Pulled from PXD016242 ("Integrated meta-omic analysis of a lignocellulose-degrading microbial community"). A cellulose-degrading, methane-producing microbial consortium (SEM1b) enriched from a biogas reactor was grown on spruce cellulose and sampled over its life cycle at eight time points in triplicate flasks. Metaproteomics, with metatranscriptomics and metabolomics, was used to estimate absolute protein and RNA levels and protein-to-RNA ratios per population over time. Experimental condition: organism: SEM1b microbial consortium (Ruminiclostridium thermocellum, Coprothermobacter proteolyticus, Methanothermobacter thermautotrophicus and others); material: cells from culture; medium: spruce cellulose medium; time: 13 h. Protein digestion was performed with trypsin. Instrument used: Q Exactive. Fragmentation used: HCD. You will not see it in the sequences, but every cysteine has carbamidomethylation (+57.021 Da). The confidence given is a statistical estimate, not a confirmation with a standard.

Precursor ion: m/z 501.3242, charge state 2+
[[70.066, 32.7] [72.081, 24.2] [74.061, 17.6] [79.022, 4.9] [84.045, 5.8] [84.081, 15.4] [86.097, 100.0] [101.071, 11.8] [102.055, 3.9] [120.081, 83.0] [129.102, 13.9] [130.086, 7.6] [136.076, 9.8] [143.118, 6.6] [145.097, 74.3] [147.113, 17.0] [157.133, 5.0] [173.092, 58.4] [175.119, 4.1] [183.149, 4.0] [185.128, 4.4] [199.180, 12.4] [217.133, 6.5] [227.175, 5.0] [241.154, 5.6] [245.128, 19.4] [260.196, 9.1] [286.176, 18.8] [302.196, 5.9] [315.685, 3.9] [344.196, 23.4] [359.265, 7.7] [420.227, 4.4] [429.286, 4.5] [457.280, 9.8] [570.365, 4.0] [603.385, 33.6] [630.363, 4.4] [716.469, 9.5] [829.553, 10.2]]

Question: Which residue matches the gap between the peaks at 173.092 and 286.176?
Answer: Observed 113.084, residue mass 113.084, matched to leucine or isoleucine (L/I).

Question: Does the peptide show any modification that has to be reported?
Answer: No, none to report.

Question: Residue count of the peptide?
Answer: A total of 9 residues.

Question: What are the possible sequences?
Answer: {"TALLPFVLK": "99%"}

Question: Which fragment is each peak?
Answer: Imm-L/I 86.097 | Imm-F 120.081 | a2 145.097 | b2 173.092 | y5 603.385 | Imm-P 70.066 | Imm-V 72.081 | internal PFV 344.196 | internal PF 245.128 | b3 286.176 | a1 74.061 | y1 147.113 | Imm-K-NH3 84.081 | y1-H2O 129.102 | internal LL-CO 199.180 | y7 829.553 | internal LPFV 457.280 | y6 716.469 | y2 260.196 | y3 359.265 | y1-NH3 130.086 | internal PF-CO 217.133 | y5++ 302.196 | internal LL 227.175 | internal AL-CO 157.133 | internal AL 185.128

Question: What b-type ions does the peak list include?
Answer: b2 and b3.